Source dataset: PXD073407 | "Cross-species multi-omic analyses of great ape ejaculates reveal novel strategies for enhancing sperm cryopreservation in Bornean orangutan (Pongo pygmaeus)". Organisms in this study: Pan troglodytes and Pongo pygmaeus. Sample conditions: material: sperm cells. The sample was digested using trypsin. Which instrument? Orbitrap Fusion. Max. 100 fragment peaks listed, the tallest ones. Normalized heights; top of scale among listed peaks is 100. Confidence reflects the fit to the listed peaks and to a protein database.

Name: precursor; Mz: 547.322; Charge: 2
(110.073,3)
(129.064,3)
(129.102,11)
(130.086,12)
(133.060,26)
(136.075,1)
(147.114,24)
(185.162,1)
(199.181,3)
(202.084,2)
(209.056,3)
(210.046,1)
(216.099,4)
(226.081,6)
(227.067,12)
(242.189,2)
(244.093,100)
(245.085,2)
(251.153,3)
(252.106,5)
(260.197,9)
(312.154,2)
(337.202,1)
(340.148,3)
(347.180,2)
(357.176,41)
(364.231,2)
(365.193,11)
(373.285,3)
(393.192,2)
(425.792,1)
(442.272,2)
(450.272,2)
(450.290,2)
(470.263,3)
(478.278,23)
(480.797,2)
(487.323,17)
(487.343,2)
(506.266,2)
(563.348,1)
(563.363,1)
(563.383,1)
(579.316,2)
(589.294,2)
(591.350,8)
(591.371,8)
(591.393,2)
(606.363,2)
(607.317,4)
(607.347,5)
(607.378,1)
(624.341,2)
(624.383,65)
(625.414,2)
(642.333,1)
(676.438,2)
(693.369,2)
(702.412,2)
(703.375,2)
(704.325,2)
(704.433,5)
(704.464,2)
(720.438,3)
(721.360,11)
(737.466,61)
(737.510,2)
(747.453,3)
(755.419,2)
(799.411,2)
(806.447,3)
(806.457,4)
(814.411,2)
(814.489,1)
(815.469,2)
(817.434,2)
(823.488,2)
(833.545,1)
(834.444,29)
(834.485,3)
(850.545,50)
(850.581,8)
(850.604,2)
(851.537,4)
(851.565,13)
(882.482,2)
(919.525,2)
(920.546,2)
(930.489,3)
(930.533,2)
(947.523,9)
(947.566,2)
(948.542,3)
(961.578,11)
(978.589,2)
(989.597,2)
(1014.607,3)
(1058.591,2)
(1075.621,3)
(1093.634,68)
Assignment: DQLIHNLLK
Confidence in the match: 80%
Other candidates: DQLLHNLLK, probability 20%
Measured neutral mass: 1092.629 Da
Marked peaks (first sequence): b2 = 244.093, p = 1093.634, y5 = 624.383, y6 = 737.466, y7 = 850.545, b3 = 357.176, b7 = 834.444, y1 = 147.114, int LIHN = 478.278, y4 = 487.323, b2-NH3 = 227.067, y1-NH3 = 130.086, b6 = 721.360, y8-NH3 = 961.578, y1-H2O = 129.102, int IHN = 365.193, y2 = 260.197, b8 = 947.523, b2-H2O = 226.081, y5-NH3 = 607.347, b5 = 607.317, a2 = 216.099, b3-NH3 = 340.148, y6-NH3 = 720.438, y3 = 373.285, a7 = 806.447, b8-NH3 = 930.489, b4 = 470.263, immonium H = 110.073, y2-H2O = 242.189, b6-NH3 = 704.325, b7-NH3 = 817.434, int LIH = 364.231, a6 = 693.369